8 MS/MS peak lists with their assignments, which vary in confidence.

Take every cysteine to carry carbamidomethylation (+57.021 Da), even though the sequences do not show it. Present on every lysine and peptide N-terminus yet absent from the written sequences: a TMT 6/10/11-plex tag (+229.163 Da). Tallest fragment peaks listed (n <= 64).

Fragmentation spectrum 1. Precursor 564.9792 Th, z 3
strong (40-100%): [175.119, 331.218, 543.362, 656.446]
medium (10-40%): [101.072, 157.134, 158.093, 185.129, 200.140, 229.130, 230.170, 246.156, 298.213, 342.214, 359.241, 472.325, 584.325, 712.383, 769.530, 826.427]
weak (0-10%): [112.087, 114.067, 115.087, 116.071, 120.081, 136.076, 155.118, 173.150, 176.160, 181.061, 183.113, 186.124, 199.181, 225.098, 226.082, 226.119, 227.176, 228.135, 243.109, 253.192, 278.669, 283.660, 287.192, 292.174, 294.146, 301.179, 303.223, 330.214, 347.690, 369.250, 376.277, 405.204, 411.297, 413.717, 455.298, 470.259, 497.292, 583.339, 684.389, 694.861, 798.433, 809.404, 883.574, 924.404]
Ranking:
  TPS[Phospho]SQNLLALLAR [65%]
  TPSS[Phospho]QNLLALLAR [30%]
From protein: Serine/threonine-protein kinase ULK1 (ULK1, O75385)
Labelled peaks (top candidate): 175.119 -> y1, 246.156 -> y2, 359.241 -> y3, 472.325 -> y4, 543.362 -> y5, 656.446 -> y6, 769.530 -> y7, 883.574 -> y8, 331.218 -> b1, 924.404 -> b6, 158.093 -> y1-17, 229.130 -> y2-17, 342.214 -> y3-17, 455.298 -> y4-17, 497.292 -> b3-98, 584.325 -> b4-98, 712.383 -> b5-98, 826.427 -> b6-98, 303.223 -> a1, 157.134 -> int(LA-28), 185.129 -> int(LA), 199.181 -> int(LL-28), 200.140 -> int(NL-28), 227.176 -> int(LL), 228.135 -> int(NL), 243.109 -> int(QN), 298.213 -> int(LLA), 369.250 -> int(ALLA), 411.297 -> int(LLAL), 101.072 -> immonium Q, 112.087 -> immonium R-17, 230.170 -> tag ion

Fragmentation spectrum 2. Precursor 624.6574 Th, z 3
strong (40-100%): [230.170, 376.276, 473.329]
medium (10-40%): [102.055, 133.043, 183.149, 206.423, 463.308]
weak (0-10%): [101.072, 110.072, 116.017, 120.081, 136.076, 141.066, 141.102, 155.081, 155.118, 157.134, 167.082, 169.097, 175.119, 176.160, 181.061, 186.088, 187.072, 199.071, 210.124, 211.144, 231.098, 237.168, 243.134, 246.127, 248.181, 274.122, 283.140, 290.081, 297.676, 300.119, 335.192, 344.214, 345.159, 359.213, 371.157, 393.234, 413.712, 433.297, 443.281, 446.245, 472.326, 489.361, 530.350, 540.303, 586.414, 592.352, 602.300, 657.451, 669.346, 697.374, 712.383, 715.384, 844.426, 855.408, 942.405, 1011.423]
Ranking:
  ESS[Phospho]SLECIAIPK [55%]
  ESSS[Phospho]LECIAIPK [40%]
From protein: E3 SUMO-protein ligase ZNF451 (ZNF451, Q9Y4E5)
Labelled peaks (top candidate): 376.276 -> y1, 473.329 -> y2, 237.168 -> y2(2+), 586.414 -> y3, 657.451 -> y4, 359.213 -> b1, 446.245 -> b2, 942.405 -> b6, 602.300 -> b4-98, 715.384 -> b5-98, 844.426 -> b6-98, 345.159 -> int(CIA), 102.055 -> immonium E, 133.043 -> immonium C(cam), 230.170 -> tag ion

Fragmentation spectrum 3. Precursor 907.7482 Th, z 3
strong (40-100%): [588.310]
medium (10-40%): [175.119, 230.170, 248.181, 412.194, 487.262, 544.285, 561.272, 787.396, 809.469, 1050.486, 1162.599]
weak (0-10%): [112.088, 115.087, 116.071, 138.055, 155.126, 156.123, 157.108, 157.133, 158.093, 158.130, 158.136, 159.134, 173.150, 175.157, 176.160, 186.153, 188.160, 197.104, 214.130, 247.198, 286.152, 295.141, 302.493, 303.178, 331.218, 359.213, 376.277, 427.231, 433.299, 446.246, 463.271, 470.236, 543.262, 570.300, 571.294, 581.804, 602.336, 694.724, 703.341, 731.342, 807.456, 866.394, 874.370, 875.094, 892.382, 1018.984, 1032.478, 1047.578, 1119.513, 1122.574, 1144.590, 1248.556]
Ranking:
  ESDKEDGRES[Phospho]PSYDTPSQR [99%]
Modifications: phosphorylation on S10
Molecular formula: C103[13C]8H176N29[15N]2O46P
From protein: Sodium bicarbonate cotransporter 3 (SLC4A7, Q9Y6M7)
Labelled peaks: 175.119 -> y1, 303.178 -> y2, 487.262 -> y4, 588.310 -> y5, 703.341 -> y6, 866.394 -> y7, 1050.486 -> y9, 359.213 -> b1, 446.246 -> b2, 561.272 -> b3, 1047.578 -> b5, 1162.599 -> b6, 581.804 -> b6(2+), 157.108 -> y1-18, 158.093 -> y1-17, 286.152 -> y2-17, 470.236 -> y4-17, 570.300 -> y5-18, 1032.478 -> y9-18, 1119.513 -> y10-98, 1248.556 -> y11-98, 731.342 -> y13-98(2+), 543.262 -> b3-18, 1144.590 -> b6-18, 787.396 -> b10-98(2+), 331.218 -> a1, 875.094 -> precursor-98(3+), 214.130 -> int(GR), 602.336 -> int(DKE), 112.088 -> immonium R-17, 230.170 -> tag ion, 571.294 -> y5-18 M+1

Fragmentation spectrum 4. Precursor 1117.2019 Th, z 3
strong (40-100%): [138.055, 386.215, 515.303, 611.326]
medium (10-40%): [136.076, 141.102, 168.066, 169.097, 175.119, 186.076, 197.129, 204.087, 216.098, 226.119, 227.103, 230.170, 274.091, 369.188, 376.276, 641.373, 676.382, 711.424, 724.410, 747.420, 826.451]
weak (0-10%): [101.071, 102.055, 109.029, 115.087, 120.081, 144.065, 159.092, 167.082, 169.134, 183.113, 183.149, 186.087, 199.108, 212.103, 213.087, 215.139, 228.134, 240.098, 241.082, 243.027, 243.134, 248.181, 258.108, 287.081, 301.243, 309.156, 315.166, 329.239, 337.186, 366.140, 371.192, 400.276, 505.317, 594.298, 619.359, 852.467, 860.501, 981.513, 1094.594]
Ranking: unknown

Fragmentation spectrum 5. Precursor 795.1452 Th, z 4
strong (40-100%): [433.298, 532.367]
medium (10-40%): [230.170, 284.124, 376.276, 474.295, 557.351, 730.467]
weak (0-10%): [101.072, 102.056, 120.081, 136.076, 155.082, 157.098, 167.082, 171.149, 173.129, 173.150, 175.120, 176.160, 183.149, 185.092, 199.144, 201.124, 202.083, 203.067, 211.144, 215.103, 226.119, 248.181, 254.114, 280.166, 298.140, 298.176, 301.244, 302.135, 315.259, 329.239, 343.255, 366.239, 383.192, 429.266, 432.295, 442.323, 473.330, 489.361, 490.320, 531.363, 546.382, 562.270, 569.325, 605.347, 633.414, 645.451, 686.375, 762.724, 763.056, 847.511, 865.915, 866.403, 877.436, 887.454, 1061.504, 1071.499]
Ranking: none found

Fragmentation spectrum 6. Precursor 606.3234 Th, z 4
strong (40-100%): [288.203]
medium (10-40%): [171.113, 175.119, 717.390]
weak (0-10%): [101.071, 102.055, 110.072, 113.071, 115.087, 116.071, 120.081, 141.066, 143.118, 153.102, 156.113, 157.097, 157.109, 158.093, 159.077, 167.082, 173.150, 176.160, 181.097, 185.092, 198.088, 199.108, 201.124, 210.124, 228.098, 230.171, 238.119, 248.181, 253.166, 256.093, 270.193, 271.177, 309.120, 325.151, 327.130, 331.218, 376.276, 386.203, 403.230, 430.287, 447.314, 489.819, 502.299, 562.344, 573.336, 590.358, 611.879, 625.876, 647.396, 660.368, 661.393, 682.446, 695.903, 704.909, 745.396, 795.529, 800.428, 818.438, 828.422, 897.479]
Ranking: unidentified

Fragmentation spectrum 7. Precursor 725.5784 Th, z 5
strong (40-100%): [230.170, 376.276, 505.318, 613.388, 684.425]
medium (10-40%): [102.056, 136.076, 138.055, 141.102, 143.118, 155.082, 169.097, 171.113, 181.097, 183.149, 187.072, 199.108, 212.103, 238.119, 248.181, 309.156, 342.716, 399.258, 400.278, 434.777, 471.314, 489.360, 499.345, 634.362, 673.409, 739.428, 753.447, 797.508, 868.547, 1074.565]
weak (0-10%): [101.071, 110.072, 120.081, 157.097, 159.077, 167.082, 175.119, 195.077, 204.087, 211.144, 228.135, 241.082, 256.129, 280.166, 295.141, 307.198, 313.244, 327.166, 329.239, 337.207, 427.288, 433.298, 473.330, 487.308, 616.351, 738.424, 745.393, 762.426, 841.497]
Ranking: unassigned

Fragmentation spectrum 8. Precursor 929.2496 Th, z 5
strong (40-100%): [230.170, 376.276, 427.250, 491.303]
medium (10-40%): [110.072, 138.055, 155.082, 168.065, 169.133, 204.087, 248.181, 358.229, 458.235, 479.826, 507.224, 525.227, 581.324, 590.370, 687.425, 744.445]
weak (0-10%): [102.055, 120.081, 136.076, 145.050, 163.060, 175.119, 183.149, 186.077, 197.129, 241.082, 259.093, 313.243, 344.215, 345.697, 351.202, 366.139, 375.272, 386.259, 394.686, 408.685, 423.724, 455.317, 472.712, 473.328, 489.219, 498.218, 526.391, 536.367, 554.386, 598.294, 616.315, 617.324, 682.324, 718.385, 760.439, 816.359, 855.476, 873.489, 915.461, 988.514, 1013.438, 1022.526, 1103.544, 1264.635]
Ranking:
  QS[Phospho]PGHQS[Phospho]PLAS[Phospho]PKVPVCQPLKEEDDDEGPVDK selected as M+2 [98%]
Modifications: phosphorylation on S2, phosphorylation on S7 and phosphorylation on S11
Molecular formula: C180[13C]16H318N45[15N]4O71P3S
From protein: Zinc finger protein 687 (ZNF687, Q8N1G0)
Labelled peaks: 376.276 -> y1, 491.303 -> y2, 590.370 -> y3, 687.425 -> y4, 344.215 -> y4(2+), 744.445 -> y5, 873.489 -> y6, 988.514 -> y7, 1103.544 -> y8, 1022.526 -> y14(2+), 1264.635 -> y18(2+), 358.229 -> b1, 525.227 -> b2, 816.359 -> b5, 408.685 -> b5(2+), 472.712 -> b6(2+), 855.476 -> y6-18, 427.250 -> b2-98, 581.324 -> b4-98, 718.385 -> b5-98, 423.724 -> b6-98(2+), 1013.438 -> b7-98, 155.082 -> int(PG), 169.133 -> int(VP-28), 197.129 -> int(VP), 241.082 -> int(EE-18), 259.093 -> int(EE), 455.317 -> int(PK), 554.386 -> int(PKV), 102.055 -> immonium E, 110.072 -> immonium H, 230.170 -> tag ion

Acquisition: Source species: Homo sapiens. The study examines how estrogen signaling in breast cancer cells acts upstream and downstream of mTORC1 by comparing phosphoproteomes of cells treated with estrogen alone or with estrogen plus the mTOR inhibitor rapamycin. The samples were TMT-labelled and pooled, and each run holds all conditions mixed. Analysis was carried out on Q Exactive.